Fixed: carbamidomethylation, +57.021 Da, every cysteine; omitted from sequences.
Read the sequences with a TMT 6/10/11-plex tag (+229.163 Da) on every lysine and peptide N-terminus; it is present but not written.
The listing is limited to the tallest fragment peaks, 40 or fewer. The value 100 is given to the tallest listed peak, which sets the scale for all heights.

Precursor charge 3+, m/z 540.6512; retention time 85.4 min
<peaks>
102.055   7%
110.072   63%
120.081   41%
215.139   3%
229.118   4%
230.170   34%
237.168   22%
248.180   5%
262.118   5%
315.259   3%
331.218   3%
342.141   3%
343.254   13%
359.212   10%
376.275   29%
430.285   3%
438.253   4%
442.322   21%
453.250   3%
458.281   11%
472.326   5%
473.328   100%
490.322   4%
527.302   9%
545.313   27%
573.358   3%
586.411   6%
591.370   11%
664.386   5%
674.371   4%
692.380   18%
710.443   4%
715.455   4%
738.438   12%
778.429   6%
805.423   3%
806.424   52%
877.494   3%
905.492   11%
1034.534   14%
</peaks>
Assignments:
- immonium E, 102.055
- immonium F, 120.081
- int. VE, 229.118
- whole tag, 230.170
- y(2)++, 237.168
- int. FN, 262.118
- a(1), 331.218
- b(1), 359.212
- y(1), 376.275
- a(2), 430.285
- b(2), 458.281
- y(2), 473.328
- b(3)-H2O, 527.302
- b(3), 545.313
- y(3), 586.411
- a(4), 664.386
- b(4)-H2O, 674.371
- b(4), 692.380
- y(4), 715.455
- a(5), 778.429
- b(5), 806.424
- a(6), 877.494
- b(6), 905.492
- b(7), 1034.534
Match: EVSFNVEIPK - 0.99
Precursor mass error: -1.1 ppm
Bond coverage: 9 of 9
Protein: Inter-alpha-trypsin inhibitor heavy chain H1 (ITIH1, Q0VCM5)
Position in protein: 79-88
Order taken from the database: none

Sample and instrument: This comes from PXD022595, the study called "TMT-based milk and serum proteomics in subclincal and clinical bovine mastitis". Organism: Bos taurus. The sample was digested using trypsin. Acquisition instrument: Q Exactive.